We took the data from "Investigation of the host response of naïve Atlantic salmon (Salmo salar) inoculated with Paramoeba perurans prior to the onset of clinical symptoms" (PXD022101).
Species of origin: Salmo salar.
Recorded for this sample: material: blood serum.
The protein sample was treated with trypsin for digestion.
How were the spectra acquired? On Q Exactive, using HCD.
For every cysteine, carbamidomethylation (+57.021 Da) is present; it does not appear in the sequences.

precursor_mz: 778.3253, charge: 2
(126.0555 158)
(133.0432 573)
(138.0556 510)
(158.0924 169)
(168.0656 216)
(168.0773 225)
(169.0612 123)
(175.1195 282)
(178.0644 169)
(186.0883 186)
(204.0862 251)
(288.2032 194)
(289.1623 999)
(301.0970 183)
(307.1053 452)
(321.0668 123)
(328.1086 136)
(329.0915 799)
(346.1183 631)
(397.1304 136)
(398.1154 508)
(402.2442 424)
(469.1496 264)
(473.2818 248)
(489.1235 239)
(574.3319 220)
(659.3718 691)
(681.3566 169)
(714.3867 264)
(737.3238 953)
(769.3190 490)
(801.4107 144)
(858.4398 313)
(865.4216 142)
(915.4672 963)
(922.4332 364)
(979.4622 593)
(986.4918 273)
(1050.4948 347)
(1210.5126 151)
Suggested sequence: QGCCAGGSGM(+15.99)TALGGR, confident
PTMs: oxidation on M10; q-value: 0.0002
Fragment matches: 133.0432 is imm(C(cam)); 158.0924 is a2; 168.0773 is b2-H2O; 169.0612 is b2-NH3; 175.1195 is y1; 186.0883 is b2; 289.1623 is y3; 321.0668 is CC internal; 328.1086 is b3-H2O; 329.0915 is b3-NH3; 346.1183 is b3; 402.2442 is y4; 473.2818 is y5; 489.1235 is b4-NH3; 574.3319 is y6; 714.3867 is y8-CH4SO; 769.3190 is prec-H2O++; 858.4398 is y10-CH4SO; 865.4216 is y9; 915.4672 is y11-CH4SO; 922.4332 is y10; 979.4622 is y11; 1050.4948 is y12; 1210.5126 is y13